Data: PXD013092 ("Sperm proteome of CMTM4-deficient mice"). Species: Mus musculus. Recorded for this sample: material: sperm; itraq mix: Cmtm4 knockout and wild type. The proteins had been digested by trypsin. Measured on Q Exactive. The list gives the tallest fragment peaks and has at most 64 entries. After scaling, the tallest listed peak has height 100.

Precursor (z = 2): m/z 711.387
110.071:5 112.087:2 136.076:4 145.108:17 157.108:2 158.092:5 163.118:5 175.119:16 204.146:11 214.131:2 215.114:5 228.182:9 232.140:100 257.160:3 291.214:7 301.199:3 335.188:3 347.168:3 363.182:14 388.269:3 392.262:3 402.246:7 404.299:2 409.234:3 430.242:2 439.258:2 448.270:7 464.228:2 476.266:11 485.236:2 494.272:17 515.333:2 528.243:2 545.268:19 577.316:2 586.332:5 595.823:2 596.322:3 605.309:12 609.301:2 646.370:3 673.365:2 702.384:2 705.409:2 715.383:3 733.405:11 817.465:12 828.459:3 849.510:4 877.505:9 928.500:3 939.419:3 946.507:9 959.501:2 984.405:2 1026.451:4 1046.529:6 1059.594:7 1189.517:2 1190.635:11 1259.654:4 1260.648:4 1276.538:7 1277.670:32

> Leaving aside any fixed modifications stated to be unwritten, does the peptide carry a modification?
Yes, as follows: an iTRAQ 4-plex tag on the N-terminus and an iTRAQ 4-plex tag on K5.

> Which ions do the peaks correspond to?
175.119: y1 | 347.168: y3 | 545.268: y5 | 817.465: y6 | 409.234: y6²⁺ | 946.507: y7 | 1059.594: y8 | 232.140: b1 | 363.182: b2 | 476.266: b3 | 605.309: b4 | 877.505: b5 | 439.258: b5²⁺ | 1190.635: b8 | 595.823: b8²⁺ | 157.108: y1-H2O | 158.092: y1-NH3 | 214.131: y2-H2O | 215.114: y2-NH3 | 528.243: y5-NH3 | 928.500: y7-H2O | 204.146: a1 | 335.188: a2 | 448.270: a3 | 577.316: a4 | 849.510: a5 | 702.384: parent-H2O²⁺ | 402.246: int(EK[iTRAQ4plex]) | 515.333: int(LEK[iTRAQ4plex]) | 586.332: int(K[iTRAQ4plex]PTD) | 646.370: int(MLEK[iTRAQ4plex]) | 112.087: immonium R-NH3 | 145.108: whole tag | 596.322: b8²⁺ isotope

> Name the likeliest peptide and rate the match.
- [iTRAQ4plex]-SMLEK[iTRAQ4plex]PTDGR (0.99)

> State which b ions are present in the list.
b1, b2, b3, b4, b5 and b8.

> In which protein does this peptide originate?
Angiotensin-converting enzyme (Ace, P09470), residues 351 to 360.

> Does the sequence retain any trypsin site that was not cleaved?
None present.

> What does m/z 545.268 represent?
At m/z 545.268 the ion is y5, which denotes the last 5 residues (PTDGR), charge 1+.